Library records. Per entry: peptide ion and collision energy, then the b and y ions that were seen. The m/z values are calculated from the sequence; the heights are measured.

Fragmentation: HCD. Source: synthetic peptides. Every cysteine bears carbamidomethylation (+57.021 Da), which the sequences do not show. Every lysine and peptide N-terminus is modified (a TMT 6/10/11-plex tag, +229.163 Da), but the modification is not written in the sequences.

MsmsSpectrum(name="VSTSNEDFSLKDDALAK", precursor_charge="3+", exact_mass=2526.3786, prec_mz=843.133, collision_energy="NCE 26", m_z=[329.239, 376.276, 416.271, 447.313, 517.318, 560.397, 609.877, 631.434, 666.419, 709.935, 718.393, 746.461, 783.469, 833.956, 840.982, 847.436, 861.488, 891.470, 948.983, 962.463, 984.502, 1041.044, 1056.565, 1076.562, 1100.081, 1196.563, 1218.746, 1309.647], i=[360, 220, 90, 180, 70, 90, 140, 539, 110, 120, 30, 240, 999, 180, 90, 50, 90, 310, 519, 290, 70, 90, 50, 90, 290, 20, 10, 10], ion=["b1", "y1", "b2", "y2", "b3", "y3", "y7^2", "y4", "y8^2", "y9^2", "b5", "y5", "y10^2", "b11^2", "y11^2", "b6", "y6", "b12^2", "b13^2", "b7", "b14^2", "b15^2", "y15^2", "b16^2", "y16^2", "b9", "y7", "b10"])

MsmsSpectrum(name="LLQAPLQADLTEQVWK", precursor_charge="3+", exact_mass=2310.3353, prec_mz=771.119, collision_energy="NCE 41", m_z=[343.254, 376.276, 456.338, 562.355, 584.397, 655.434, 661.423, 752.487, 789.482, 865.571, 918.525, 993.629, 1019.572, 1064.667, 1132.656, 1179.693, 1292.778], i=[290, 470, 240, 739, 549, 999, 210, 50, 70, 220, 50, 80, 50, 30, 10, 120, 20], ion=["b1", "y1", "b2", "y2", "b3", "b4", "y3", "b5", "y4", "b6", "y5", "b7", "y6", "b8", "y7", "b9", "b10"])

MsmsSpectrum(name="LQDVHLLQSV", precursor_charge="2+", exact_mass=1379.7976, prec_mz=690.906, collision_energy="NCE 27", m_z=[333.177, 411.737, 446.261, 468.279, 524.821, 586.340, 588.851, 632.367, 685.408, 795.472, 822.467, 935.551, 1048.635], i=[158, 421, 53, 579, 421, 210, 999, 473, 105, 53, 158, 158, 158], ion=["y3", "b5^2", "y4", "b6^2", "b7^2", "b3", "b8^2", "b9^2", "b4", "y7", "b5", "b6", "b7"])

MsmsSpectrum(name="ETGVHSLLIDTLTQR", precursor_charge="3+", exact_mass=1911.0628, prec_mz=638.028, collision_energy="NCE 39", m_z=[175.119, 303.178, 359.213, 377.208, 404.225, 420.724, 460.260, 477.266, 517.282, 533.808, 616.350, 618.357, 733.384, 753.409, 846.468, 959.552, 1072.636, 1159.668], i=[490, 30, 180, 809, 70, 869, 40, 220, 330, 40, 999, 470, 390, 40, 400, 280, 120, 190], ion=["y1", "y2", "b1", "b5^2", "y3", "b6^2", "b2", "b7^2", "b3", "b8^2", "b4", "y5", "y6", "b5", "y7", "y8", "y9", "y10"])

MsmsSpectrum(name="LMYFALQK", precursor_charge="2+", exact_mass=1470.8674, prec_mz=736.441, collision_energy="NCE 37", m_z=[343.254, 376.276, 474.295, 504.334, 617.418, 637.358, 688.456, 784.427, 835.524, 855.464, 968.548, 998.587, 1096.606, 1129.628], i=[999, 589, 849, 589, 480, 709, 559, 609, 539, 749, 400, 430, 210, 509], ion=["b1", "y1", "b2", "y2", "y3", "b3", "y4", "b4", "y5", "b5", "b6", "y6", "b7", "y7"])

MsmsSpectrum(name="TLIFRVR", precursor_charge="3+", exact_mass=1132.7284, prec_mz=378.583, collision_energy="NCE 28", m_z=[175.119, 215.648, 274.187, 289.182, 331.218, 345.724, 402.266, 430.288, 430.781, 444.302, 480.316, 557.386, 577.357, 704.454], i=[340, 20, 150, 50, 200, 20, 110, 60, 549, 999, 110, 280, 70, 40], ion=["y1", "y3^2", "y2", "y4^2", "b1", "y5^2", "y6^2", "y3", "b5^2", "b2", "b6^2", "b3", "y4", "b4"])